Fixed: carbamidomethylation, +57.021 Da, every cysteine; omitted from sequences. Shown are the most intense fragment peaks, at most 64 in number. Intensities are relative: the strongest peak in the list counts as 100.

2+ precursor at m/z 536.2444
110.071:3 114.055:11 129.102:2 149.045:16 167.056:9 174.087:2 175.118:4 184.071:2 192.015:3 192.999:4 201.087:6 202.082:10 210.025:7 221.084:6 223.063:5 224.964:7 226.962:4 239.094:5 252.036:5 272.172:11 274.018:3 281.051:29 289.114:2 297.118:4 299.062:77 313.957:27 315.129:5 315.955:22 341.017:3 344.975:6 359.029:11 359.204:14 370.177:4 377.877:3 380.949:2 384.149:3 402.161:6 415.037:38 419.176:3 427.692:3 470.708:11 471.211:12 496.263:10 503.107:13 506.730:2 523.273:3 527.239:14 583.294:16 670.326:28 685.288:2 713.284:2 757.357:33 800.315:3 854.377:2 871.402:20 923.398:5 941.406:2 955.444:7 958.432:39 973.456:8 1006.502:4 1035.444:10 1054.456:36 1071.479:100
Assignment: (ac)-ASNSSSHSPR
Confidence: 99%
Modifications: acetylation on the N-terminus
Theoretical neutral mass: 1070.4741 Da
Precursor error: +0.1 ppm
Matched intensity: 47%
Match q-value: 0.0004
Order not fixed by the main ion series: none
Interpreted peaks: immonium H 110.071, b1 114.055, y1 175.118, b2 201.087, y2 272.172, internal SNS 289.114, b3-H2O 297.118, b3 315.129, y3 359.204, y7-H2O++ 370.177, b4-H2O 384.149, b4 402.161, y8-NH3++ 427.692, y9-NH3++ 471.211, y4 496.263, precursor-H2O++ 527.239, y5 583.294, y6 670.326, a7 685.288, b7 713.284, y7 757.357, b8 800.315, y8-NH3 854.377, y8 871.402, y9-NH3 941.406, y9 958.432, precursor 1071.479

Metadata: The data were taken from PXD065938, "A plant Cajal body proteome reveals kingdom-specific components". Source organism: Nicotiana benthamiana. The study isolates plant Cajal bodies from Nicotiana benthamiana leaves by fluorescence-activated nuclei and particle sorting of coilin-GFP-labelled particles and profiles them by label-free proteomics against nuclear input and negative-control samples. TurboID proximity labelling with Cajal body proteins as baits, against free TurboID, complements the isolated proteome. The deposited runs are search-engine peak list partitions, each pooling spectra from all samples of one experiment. Sample conditions: material: leaf nuclear fractions and isolated Cajal bodies; extract: fluorescence-activated sorted nuclei and particles, crosslink reversed; method: label-free, Orbitrap Exploris 480, top20 HCD; pooled peak list. Digestion was done with trypsin. The peak lists were processed by MaxQuant, which moves fragments of known charge to their 1+ m/z.